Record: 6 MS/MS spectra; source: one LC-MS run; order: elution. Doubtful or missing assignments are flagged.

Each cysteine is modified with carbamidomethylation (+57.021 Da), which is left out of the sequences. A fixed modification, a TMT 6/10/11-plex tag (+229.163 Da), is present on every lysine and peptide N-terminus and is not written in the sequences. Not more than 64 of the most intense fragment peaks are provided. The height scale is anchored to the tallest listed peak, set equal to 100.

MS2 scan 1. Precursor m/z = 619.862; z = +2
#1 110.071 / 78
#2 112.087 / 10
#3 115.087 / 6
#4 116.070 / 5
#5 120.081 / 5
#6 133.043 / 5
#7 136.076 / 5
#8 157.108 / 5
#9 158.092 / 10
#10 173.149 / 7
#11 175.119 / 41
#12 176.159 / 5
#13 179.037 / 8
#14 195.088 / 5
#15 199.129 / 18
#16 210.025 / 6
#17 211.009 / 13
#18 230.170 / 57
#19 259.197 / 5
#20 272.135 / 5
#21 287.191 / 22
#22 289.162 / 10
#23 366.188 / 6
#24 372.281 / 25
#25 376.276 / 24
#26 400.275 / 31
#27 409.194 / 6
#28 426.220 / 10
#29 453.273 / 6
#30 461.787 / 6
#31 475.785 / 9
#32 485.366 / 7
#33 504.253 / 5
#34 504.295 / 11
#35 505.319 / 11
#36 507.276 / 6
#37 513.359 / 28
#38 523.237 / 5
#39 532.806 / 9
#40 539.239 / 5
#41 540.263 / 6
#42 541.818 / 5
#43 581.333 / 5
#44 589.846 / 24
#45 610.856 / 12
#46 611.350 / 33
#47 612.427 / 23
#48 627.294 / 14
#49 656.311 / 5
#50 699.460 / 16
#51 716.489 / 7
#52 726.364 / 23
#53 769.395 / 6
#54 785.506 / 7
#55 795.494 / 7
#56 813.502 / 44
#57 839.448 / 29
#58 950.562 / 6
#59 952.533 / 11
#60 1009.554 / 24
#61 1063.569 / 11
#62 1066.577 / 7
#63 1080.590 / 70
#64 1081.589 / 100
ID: GIIVSNHGGR
P(correct): 99%
Monoisotopic mass: 1237.7094 Da
Share of listed intensity explained: 60%
Order taken from the database: none
Fragment matches: 110.071 = Imm-H | 230.170 = cleaved tag | 813.502 = b6 | 175.119 = y1 | 611.350 = p-NH3++ | 400.275 = b2 | 839.448 = y8 | 513.359 = b3 | 372.281 = a2 | 726.364 = y7 | 612.427 = b4 | 287.191 = b1 | 699.460 = b5 | 627.294 = y6 | 610.856 = p-H2O++ | 952.533 = y9 | 504.295 = b8++ | 289.162 = y3 | 158.092 = y1-NH3 | 112.087 = Imm-R-NH3 | 426.220 = y4 | 475.785 = b7++ | 532.806 = b9++ | 795.494 = b6-H2O | 485.366 = a3 | 785.506 = a6 | 950.562 = b7 | 409.194 = y4-NH3 | 540.263 = y5 | 259.197 = a1 | 195.088 = int(HG) | 157.108 = y1-H2O | 272.135 = y3-NH3 | 523.237 = y5-NH3

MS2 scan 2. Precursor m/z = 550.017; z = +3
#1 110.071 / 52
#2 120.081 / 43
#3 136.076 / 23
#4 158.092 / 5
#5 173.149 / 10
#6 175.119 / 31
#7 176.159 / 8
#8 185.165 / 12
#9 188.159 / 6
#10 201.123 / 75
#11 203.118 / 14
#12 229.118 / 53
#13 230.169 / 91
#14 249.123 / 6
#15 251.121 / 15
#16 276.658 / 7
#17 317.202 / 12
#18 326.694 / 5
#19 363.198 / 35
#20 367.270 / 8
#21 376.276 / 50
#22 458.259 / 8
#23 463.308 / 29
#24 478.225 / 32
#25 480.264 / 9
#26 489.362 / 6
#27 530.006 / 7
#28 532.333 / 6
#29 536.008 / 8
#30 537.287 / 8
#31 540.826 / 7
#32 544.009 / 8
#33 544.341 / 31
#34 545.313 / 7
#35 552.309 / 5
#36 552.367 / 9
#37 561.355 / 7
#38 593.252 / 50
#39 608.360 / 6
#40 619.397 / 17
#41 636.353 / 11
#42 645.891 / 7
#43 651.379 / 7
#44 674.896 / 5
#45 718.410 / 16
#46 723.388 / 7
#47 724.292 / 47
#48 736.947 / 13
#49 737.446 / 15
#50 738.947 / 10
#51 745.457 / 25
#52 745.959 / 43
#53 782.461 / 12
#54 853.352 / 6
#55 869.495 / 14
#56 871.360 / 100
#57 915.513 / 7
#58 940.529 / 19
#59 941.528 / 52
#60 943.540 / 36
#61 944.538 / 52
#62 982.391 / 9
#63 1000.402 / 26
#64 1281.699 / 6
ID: LSDRVDKK
P(correct): 80%
Alternatives: other (confidence 20%)
Fragment matches: 230.169 = cleaved tag | 376.276 = y1 | 544.341 = p-NH3+++ | 552.367 = y5++ | 458.259 = b6++ | 544.009 = p-H2O+++ | 367.270 = y2++ | 545.313 = b3 | 915.513 = b6

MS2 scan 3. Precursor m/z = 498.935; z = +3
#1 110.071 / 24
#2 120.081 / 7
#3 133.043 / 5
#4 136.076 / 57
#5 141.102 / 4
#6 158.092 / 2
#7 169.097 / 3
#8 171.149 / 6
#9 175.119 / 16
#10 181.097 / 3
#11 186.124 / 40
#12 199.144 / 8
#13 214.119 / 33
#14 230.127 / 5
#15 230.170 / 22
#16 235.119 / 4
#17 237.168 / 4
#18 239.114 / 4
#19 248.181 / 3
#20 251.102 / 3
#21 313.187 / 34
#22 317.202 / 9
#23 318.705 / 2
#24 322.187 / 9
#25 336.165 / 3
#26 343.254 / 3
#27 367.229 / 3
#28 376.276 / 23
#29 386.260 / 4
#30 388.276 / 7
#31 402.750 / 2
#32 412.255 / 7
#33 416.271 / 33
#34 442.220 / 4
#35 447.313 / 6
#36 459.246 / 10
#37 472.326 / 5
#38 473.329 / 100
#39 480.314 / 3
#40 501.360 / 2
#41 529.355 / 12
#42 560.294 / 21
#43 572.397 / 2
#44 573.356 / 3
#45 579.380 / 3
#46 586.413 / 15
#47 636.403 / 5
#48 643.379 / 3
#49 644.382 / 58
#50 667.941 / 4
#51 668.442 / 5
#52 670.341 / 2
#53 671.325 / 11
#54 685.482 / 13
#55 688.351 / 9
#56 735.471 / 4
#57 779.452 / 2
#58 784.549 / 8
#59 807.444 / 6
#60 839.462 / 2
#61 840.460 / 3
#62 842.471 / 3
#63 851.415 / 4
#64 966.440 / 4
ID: SVIDYQTHFR
P(correct): 99%
Monoisotopic mass: 1493.7830 Da
Share of listed intensity explained: 47%
Order taken from the database: none
Fragment matches: 644.382 = b4 | 136.076 = Imm-Y | 416.271 = b2 | 110.071 = Imm-H | 230.170 = cleaved tag | 560.294 = y4 | 175.119 = y1 | 529.355 = b3 | 671.325 = y5-NH3 | 459.246 = y3 | 317.202 = b1 | 688.351 = y5 | 322.187 = y2 | 388.276 = a2 | 120.081 = Imm-F | 807.444 = b5 | 230.127 = y3++ | 239.114 = int(TH) | 442.220 = y3-NH3 | 851.415 = y6 | 966.440 = y7 | 336.165 = y5-NH3++ | 158.092 = y1-NH3 | 501.360 = a3 | 779.452 = a5 | 670.341 = y5-H2O

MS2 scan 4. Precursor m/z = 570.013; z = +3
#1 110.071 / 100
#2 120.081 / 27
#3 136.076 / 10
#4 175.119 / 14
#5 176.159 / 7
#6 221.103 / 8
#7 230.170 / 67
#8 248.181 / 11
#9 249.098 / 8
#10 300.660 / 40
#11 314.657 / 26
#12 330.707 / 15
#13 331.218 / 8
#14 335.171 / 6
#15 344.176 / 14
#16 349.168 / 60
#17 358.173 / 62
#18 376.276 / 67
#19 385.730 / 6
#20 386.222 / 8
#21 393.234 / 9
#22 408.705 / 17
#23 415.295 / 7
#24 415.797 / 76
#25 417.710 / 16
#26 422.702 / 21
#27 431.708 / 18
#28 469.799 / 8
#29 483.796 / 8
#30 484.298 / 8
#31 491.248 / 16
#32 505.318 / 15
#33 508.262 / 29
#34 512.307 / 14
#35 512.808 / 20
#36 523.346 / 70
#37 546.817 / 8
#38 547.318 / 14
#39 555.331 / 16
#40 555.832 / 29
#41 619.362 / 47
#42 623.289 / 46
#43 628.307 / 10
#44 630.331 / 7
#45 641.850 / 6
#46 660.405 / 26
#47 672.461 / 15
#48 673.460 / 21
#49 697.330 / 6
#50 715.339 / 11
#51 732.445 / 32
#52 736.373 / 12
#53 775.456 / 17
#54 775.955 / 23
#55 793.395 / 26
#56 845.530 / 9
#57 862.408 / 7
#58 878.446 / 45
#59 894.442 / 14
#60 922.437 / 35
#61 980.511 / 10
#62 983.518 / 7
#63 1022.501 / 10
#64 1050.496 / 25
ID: TFEGVDPKK
P(correct): 90%
Monoisotopic mass: 1707.0176 Da
Share of listed intensity explained: 20%
Order taken from the database: F2-D6, P7-K8
Fragment matches: 415.797 = y3++ | 376.276 = y1 | 230.170 = cleaved tag | 878.446 = b6 | 120.081 = Imm-F | 331.218 = b1

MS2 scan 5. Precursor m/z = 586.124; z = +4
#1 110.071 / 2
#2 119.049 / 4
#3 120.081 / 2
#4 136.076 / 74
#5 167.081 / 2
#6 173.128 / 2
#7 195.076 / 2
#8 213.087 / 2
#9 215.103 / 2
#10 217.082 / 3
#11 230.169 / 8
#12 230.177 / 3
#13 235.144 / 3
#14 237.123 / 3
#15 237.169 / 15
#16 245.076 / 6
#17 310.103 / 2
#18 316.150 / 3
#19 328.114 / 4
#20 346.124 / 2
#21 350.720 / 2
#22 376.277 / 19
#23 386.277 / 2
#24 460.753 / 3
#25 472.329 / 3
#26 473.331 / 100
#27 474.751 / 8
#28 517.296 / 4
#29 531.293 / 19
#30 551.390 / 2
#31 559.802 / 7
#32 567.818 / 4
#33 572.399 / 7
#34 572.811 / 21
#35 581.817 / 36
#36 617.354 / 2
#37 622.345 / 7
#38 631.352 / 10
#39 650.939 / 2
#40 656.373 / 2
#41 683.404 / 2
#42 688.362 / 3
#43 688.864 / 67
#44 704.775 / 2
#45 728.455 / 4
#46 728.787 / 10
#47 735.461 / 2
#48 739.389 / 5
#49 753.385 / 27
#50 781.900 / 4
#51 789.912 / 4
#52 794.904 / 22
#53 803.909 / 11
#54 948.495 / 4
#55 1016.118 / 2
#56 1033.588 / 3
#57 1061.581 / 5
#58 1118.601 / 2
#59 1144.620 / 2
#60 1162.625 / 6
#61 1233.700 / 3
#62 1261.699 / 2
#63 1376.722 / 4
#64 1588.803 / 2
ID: SINRPMLQAAIALKK
P(correct): 90%
Monoisotopic mass: 2340.4648 Da
Share of listed intensity explained: 6%
Order taken from the database: S1-R4, P5-L7, Q8-A9, I11-K14
Fragment matches: 376.277 = y1 | 230.169 = cleaved tag | 551.390 = y6++ | 650.939 = y8++ | 350.720 = b4++ | 656.373 = b10++ | 683.404 = b4-NH3

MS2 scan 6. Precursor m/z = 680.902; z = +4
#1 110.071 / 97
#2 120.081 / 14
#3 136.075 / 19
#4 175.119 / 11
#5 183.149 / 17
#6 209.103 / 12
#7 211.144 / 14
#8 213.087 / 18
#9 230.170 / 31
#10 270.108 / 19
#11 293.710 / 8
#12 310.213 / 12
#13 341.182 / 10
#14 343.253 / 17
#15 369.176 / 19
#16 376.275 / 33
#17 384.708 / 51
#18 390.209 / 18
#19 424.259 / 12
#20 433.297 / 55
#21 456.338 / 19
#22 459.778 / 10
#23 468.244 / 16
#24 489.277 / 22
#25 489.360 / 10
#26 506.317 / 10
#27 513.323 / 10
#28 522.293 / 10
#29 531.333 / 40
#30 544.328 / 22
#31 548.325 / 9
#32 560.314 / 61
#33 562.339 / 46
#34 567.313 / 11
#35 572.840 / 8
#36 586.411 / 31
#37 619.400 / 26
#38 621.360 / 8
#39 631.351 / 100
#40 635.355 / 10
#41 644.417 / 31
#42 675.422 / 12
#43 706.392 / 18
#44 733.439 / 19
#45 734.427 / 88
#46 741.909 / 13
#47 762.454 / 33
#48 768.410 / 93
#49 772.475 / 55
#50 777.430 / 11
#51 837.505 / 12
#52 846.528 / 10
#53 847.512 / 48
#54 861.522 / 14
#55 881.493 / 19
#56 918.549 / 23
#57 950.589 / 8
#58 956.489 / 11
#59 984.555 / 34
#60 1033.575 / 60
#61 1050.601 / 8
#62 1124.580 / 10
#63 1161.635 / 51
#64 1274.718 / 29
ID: SLTIQPDPIVVPGDVVVSLEGK
P(correct): 90%
Monoisotopic mass: 2719.5777 Da
Share of listed intensity explained: 31%
Order taken from the database: S1-T3, P6-D7, P8-V16
Fragment matches: 772.475 = b5 | 433.297 = y2 | 562.339 = y3 | 531.333 = b3 | 984.555 = b7 | 762.454 = y5 | 376.275 = y1 | 644.417 = b4 | 230.170 = cleaved tag | 544.328 = y3-H2O | 369.176 = int(VPGD) | 270.108 = int(PGD) | 468.244 = int(PGDVV) | 861.522 = y6 | 310.213 = int(PIV) | 675.422 = y4 | 567.313 = int(PGDVVV) | 513.323 = b3-H2O | 522.293 = int(PDPIV) | 621.360 = int(PDPIVV)
Likely interfering peptide: LLYDLADQLHAAVGASR (3+), giving 175.119 = y1 | 390.209 = y4 | 456.338 = b2 | 489.277 = y5 | 560.314 = y6 | 619.400 = b3 | 631.351 = y7 | 734.427 = b4 | 768.410 = y8 | 847.512 = b5 | 881.493 = y9 | 918.549 = b6 | 1033.575 = b7 | 1124.580 = y11 | 1161.635 = b8 | 1274.718 = b9

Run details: The sample was obtained from Mus musculus. Conditions of this sample: strain: C57BL/6N; sex: male and female mixed in TMT set. Enzymatic digestion was performed using trypsin. Measured on Orbitrap Exploris 240 (HCD).